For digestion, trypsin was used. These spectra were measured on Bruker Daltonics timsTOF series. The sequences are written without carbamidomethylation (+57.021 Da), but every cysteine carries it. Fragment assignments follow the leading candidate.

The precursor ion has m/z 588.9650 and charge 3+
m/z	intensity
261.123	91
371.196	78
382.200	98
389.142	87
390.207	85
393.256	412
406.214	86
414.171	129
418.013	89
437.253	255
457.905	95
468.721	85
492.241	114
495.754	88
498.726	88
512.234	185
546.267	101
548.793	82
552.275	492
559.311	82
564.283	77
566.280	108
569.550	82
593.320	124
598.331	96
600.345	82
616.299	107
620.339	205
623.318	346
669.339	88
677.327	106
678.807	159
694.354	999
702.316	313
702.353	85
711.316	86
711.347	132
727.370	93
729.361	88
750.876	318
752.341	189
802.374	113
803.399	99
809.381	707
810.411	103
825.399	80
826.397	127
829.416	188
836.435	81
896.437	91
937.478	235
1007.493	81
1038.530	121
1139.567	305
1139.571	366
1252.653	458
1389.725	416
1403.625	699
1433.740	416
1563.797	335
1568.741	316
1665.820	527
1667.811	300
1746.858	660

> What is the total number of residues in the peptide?
15 amino acid residues.

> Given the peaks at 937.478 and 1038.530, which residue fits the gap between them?
The two peaks differ by 101.052; this matches threonine (T), residue mass 101.048.

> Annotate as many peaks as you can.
[(437.253, "y3"), (552.275, "y4"), (623.318, "y5"), (694.354, "y6"), (809.381, "y7"), (937.478, "y8"), (1038.530, "y9"), (1139.571, "y10"), (1252.653, "y11"), (1389.725, "y12"), (1665.820, "y14"), (727.370, "b6"), (677.327, "y6-NH3"), (750.876, "y13-H2O^2"), (810.411, "b7-H2O")]

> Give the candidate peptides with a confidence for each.
1) VFEHITTKDAADYVR (0.99)

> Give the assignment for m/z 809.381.
The peak at m/z 809.381 is y7: the last 7 residues (DAADYVR), charge 1+.

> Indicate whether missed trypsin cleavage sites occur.
The peptide has 1, after K8.

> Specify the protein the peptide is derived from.
Dihydroorotase (pyrC, Q8X8N8, Escherichia coli), residues 175 to 189.

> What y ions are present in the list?
y3, y4, y5, y6, y7, y8, y9, y10, y11, y12 and y14.